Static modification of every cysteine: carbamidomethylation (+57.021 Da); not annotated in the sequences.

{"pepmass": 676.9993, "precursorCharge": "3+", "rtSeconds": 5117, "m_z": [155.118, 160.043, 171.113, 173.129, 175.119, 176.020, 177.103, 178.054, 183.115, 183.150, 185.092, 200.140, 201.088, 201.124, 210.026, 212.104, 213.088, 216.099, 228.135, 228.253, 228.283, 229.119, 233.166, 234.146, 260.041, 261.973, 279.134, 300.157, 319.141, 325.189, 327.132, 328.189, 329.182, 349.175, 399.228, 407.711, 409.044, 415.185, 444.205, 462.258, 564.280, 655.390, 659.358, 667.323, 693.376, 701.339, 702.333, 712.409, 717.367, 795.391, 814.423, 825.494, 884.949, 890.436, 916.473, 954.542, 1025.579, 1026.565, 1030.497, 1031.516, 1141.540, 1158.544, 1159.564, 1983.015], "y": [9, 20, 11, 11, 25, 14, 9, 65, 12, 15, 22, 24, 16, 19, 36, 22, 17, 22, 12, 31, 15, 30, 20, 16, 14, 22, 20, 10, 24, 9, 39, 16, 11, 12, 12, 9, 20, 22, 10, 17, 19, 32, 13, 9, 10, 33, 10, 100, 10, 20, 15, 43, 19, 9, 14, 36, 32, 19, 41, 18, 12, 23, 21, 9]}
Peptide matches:
- DPNIGFNIQSEIHREPY: 99%
PTMs: none | Formula: C90H133N25O29 | Error: +2.9 ppm | Matched intensity: 22% | Termini: one end was not made by the enzyme | Residues whose order the peaks leave open: D1-P2, G5-Q9, S10-E11, R14-E15, P16-Y17
Assigned peaks:
185.092 → a2
213.088 → b2
279.134 → y2
319.141 → internal-GFN
325.189 → internal-PNI
327.132 → b3
329.182 → internal-IQS
407.711 → y6++
564.280 → y4
701.339 → y5
795.391 → y13++
814.423 → y6
1030.497 → y8
1141.540 → y9-NH3

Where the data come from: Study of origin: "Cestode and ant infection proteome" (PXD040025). The sample comes from Temnothorax nylanderi. Digest: trypsin. Which instrument and fragmentation? Q Exactive HF and HCD.